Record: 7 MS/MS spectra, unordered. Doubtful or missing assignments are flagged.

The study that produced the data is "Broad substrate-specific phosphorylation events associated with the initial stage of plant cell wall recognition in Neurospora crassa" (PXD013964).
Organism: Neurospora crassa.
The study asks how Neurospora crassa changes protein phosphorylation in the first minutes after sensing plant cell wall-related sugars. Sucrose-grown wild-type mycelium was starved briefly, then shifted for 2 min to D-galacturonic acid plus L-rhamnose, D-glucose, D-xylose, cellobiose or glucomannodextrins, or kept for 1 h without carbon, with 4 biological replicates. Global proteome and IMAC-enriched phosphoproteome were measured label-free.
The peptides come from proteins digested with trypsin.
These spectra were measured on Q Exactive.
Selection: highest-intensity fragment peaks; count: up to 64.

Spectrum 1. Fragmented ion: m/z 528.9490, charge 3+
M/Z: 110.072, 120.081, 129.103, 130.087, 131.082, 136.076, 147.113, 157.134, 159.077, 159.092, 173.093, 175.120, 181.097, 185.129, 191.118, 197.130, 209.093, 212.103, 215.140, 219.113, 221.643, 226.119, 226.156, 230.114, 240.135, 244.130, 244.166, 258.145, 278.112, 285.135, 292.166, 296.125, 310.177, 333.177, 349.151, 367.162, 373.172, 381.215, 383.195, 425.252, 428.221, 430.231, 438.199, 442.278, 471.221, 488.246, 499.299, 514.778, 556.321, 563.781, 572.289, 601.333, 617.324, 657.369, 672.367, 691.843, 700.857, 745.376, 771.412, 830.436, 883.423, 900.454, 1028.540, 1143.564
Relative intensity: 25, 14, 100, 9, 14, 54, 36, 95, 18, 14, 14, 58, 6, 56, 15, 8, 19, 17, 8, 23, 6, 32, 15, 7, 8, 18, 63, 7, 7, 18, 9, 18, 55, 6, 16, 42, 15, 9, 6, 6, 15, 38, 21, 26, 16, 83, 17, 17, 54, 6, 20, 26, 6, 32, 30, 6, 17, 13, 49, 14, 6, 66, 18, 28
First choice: LATGVDKENTGGPGIR
Posterior probability: 0.99
Modified residues: none
Precursor error: -1.0 ppm
Explained intensity: 38%
Neutral mass: 1583.825 Da
Annotated peaks: a2 157.134, y1 175.120, b2 185.129, int GGP 212.103, y4²⁺ 221.643, int ATG 230.114, int TGV-H2O 240.135, int TGV 258.145, int DKE 373.172, y4-NH3 425.252, y4 442.278, y5 499.299, y10²⁺ 514.778, y6 556.321, b12²⁺ 572.289, y7 657.369, y14²⁺ 700.857, y8 771.412, y9-NH3 883.423, y9 900.454, b12 1143.564

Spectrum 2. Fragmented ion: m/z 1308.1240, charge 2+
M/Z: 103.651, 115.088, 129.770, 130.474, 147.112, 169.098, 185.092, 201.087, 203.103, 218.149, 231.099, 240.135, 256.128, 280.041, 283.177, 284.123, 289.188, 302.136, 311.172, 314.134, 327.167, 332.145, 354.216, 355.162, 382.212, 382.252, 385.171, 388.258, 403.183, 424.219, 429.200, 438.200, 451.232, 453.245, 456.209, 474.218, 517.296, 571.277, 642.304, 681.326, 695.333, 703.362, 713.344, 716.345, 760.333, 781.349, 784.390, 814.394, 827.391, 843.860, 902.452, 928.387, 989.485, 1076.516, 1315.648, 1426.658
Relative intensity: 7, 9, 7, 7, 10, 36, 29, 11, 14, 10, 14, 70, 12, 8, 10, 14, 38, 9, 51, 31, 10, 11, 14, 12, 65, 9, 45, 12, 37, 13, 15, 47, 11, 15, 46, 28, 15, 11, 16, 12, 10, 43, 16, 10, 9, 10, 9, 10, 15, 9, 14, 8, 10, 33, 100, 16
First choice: TTEAAPAAAASTEQPAASSAQGEEVAAK
Posterior probability: 0.99
Modified residues: none
Precursor error: -0.9 ppm
Explained intensity: 73%
Neutral mass: 2614.233 Da
Annotated peaks: y1 147.112, int AP 169.098, b2-H2O 185.092, int EA 201.087, b2 203.103, y2 218.149, int TE 231.099, int AAP 240.135, int TEA-H2O 284.123, y3 289.188, int TEA 302.136, int AAPA 311.172, b3-H2O 314.134, int PAAS 327.167, b3 332.145, int EQP 355.162, b4-H2O 385.171, y4 388.258, b4 403.183, int EEVA 429.200, b5-H2O 456.209, b5 474.218, y5 517.296, b6 571.277, b7 642.304, b8-H2O 695.333, y7 703.362, b8 713.344, b9 784.390, y8-NH3 814.394, y9 902.452, y10 989.485, y11 1076.516, y14 1315.648, y15-NH3 1426.658

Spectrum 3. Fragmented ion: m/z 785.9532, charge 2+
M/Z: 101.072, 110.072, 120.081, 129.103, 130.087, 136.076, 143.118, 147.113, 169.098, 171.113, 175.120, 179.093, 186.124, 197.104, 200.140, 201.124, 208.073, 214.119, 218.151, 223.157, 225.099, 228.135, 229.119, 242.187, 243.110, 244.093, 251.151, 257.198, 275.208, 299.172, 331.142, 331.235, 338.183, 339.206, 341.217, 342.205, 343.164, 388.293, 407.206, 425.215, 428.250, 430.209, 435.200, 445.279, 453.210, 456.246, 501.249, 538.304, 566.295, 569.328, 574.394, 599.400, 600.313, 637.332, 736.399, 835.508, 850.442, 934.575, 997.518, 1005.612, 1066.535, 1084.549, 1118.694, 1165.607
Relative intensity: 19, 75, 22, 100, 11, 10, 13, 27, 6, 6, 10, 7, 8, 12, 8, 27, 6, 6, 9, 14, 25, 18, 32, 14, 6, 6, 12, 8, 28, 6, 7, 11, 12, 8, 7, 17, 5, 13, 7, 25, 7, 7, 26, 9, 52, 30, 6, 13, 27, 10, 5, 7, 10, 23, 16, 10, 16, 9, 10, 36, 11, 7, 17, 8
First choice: DLSHIAVNFSVIKK
Posterior probability: 0.99
Modified residues: none
Precursor error: +2.5 ppm
Explained intensity: 75%
Neutral mass: 1569.892 Da
Annotated peaks: imm(H) 110.072, imm(F) 120.081, y1-H2O 129.103, y1-NH3 130.087, int AV-CO 143.118, y1 147.113, int AV 171.113, int VN-CO 186.124, int SH-CO 197.104, a2 201.124, int VN 214.119, int HI-CO 223.157, int SH 225.099, b2 229.119, int IK 242.187, int HI 251.151, y2-H2O 257.198, y2 275.208, int LSH 338.183, y3 388.293, a4 425.215, b4-H2O 435.200, b4 453.210, a5 538.304, b5 566.295, y5 574.394, b6 637.332, b7 736.399, y7 835.508, b8 850.442, y8 934.575, b9 997.518, y9 1005.612, b10-H2O 1066.535, b10 1084.549, y10 1118.694, b11-H2O 1165.607

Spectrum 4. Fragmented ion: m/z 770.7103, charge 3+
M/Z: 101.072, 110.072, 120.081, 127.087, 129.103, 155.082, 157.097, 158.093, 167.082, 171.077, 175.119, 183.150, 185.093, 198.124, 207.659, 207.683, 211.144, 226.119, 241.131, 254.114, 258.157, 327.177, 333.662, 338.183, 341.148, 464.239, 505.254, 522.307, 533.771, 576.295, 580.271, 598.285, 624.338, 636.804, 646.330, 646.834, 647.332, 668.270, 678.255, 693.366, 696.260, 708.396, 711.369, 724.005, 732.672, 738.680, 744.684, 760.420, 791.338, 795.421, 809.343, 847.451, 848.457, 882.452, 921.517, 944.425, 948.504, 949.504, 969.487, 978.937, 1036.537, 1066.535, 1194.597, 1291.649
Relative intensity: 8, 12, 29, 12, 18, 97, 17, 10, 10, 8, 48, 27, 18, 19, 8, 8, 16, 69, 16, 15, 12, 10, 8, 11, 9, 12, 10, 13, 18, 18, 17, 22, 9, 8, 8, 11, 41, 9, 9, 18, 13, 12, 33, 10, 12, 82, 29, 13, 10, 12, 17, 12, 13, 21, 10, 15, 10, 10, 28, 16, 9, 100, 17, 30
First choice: SPS(ph)SSGLLPLPGAPSSSWALYR
Posterior probability: 0.30
Other candidates: S(ph)PSSSGLLPLPGAPSSSWALYR (0.30); SPSS(ph)SGLLPLPGAPSSSWALYR (0.20); SPSSS(ph)GLLPLPGAPSSSWALYR (0.15)
The fragments leave the site open.
Neutral mass: 2309.109 Da
Annotated peaks (top candidate): int PG-CO 127.087, int PG 155.082, a2 157.097, y1-NH3 158.093, b2-H2O 167.082, y1 175.119, int LP-CO 183.150, b2 185.093, int LP 211.144, int PGA 226.119, b3-H3PO4 254.114, y2 338.183, b4-H3PO4 341.148, y4 522.307, y9²⁺ 533.771, b7-H3PO4 598.285, y12²⁺ 646.330, y12²⁺ M+1 646.834, a7 668.270, b7-H2O 678.255, b7 696.260, y5 708.396, b8-H3PO4 711.369, b8-H2O 791.338, y6 795.421, b8 809.343, y7 882.452, b10-H3PO4 921.517, y8 969.487, y9 1066.535, y11 1194.597, y12 1291.649

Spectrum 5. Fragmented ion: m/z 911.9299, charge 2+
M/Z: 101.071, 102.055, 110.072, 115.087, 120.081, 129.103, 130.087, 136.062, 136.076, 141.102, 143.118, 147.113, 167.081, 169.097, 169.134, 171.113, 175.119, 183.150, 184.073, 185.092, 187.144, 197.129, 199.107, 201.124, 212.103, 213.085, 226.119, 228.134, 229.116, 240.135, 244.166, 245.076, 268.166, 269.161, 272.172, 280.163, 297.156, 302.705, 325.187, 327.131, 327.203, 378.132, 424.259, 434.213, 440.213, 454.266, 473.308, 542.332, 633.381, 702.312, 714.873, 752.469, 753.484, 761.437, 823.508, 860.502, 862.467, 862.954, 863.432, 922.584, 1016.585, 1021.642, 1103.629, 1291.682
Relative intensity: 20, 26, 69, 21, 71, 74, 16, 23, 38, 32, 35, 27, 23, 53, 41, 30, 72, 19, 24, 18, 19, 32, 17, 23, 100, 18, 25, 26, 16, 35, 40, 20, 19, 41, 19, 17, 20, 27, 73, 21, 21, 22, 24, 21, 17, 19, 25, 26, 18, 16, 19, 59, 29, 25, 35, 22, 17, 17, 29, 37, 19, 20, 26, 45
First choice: NS(ph)IHGMSGVVGAPVVYR
Posterior probability: 0.90
Modified residues: phosphorylation on S2
Precursor error: -7.9 ppm
Explained intensity: 31%
Neutral mass: 1821.845 Da
Annotated peaks: imm(H) 110.072, imm(Y) 136.076, y1 175.119, b2-H3PO4 184.073, int GAP 226.119, int VGA 228.134, int APV 268.166, b3-H3PO4 297.156, int VGAP 325.187, int VVGA 327.203, b4-H3PO4 434.213, y5 633.381, y14²⁺ 714.873, y7 761.437, y8 860.502, precursor-H3PO4²⁺ 862.954, y10 1016.585, y11 1103.629, y13 1291.682

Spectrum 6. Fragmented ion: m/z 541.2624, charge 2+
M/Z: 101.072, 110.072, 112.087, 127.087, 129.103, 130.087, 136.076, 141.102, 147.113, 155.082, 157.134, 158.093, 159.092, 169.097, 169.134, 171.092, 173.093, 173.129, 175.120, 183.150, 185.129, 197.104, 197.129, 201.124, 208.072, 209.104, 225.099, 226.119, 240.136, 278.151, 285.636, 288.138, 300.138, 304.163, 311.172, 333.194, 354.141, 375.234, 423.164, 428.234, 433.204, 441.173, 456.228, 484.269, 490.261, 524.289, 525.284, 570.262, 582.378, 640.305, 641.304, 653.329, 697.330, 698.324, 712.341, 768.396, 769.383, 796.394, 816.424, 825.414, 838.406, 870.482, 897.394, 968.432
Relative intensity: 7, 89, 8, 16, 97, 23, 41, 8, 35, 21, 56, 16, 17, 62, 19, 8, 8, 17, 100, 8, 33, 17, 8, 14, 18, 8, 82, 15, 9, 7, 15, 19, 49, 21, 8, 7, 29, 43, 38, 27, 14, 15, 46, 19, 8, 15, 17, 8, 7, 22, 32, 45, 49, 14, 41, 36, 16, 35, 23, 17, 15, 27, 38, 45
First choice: IAEDYDTVR
Posterior probability: 0.99
Modified residues: none
Precursor error: +1.4 ppm
Explained intensity: 25%
Neutral mass: 1080.510 Da
Annotated peaks: imm(R-NH3) 112.087, imm(Y) 136.076, a2 157.134, y1-NH3 158.093, y1 175.120, b2 185.129, y3 375.234, y4 490.261, y5 653.329, y7 897.394, y8 968.432

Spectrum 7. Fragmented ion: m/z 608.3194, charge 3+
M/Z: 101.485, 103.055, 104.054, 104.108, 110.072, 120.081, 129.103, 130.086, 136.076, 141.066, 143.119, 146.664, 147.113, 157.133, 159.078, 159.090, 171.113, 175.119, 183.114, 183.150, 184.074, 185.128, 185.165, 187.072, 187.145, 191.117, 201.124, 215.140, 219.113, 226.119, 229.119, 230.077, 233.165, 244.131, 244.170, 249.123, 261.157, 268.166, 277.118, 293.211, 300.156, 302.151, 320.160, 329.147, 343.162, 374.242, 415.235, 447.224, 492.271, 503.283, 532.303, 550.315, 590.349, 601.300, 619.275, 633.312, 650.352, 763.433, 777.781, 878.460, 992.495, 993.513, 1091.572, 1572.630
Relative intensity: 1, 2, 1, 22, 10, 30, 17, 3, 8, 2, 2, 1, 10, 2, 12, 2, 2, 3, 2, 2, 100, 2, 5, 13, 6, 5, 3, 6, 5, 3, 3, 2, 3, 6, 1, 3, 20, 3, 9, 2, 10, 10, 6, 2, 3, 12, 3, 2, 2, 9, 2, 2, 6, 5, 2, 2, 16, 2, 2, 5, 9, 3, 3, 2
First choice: DAIFATLVNDLFELNK
Posterior probability: 0.90
Modified residues: none
Precursor error: -8.2 ppm
Explained intensity: 45%
Neutral mass: 1821.936 Da
Annotated peaks: imm(F) 120.081, y1-H2O 129.103, y1-NH3 130.086, y1 147.113, a2 159.078, b2 187.072, y2-NH3 244.131, y2 261.157, b3 300.156, int FAT-H2O 302.151, int FAT 320.160, int VND 329.147, int NDL 343.162, y3 374.242, b4 447.224, y4 503.283, b6-H2O 601.300, y5 650.352, y6 763.433, y7 878.460, y8 992.495, y9 1091.572